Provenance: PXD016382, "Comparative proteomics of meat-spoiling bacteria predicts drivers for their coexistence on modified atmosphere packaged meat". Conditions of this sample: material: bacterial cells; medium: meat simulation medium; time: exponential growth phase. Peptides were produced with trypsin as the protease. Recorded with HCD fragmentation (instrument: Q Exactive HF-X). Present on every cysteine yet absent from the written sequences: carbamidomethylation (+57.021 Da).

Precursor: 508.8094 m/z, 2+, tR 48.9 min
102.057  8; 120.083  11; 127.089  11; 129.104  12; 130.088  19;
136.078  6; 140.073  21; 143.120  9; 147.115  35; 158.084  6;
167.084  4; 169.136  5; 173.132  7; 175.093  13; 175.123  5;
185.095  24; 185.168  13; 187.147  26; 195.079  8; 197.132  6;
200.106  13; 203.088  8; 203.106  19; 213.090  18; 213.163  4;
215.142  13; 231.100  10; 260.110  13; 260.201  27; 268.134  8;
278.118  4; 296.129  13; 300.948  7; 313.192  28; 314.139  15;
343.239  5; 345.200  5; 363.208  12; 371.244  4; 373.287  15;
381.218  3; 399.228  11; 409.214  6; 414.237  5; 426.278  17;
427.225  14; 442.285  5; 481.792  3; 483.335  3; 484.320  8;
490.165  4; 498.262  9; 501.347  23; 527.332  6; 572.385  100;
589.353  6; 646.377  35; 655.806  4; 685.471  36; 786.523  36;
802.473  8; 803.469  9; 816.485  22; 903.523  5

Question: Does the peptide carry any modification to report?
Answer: No, nothing to report.

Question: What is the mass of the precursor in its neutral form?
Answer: 1015.604 Da, obtained as 2 × (m/z − 1.00728).

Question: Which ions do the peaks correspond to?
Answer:
y1 +K 147.115
y2 +I 260.201
y3 +I 373.287
y4 +Q 501.347
y5 +A 572.385
y6 +L 685.471
y6^2 343.239
y7 +T 786.523
b2 +ET 231.100
y1-H2O 129.104
y1-NH3 130.088
y4-H2O 483.335
y4-NH3 484.320
b2-H2O 213.090
b3-H2O 314.139
b4-H2O 427.225
b5-H2O 498.262
a1 102.057
a2 203.106
TL-CO internal 187.147
TL-H2O internal 197.132
AQ internal 200.106
TL internal 215.142
LAQ internal 313.192
LAQI internal 426.278

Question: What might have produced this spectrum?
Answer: ETTLAQIIK (high)

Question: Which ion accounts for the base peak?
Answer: That's y5 at m/z 572.385, in other words the last 5 residues (AQIIK), charge 1+.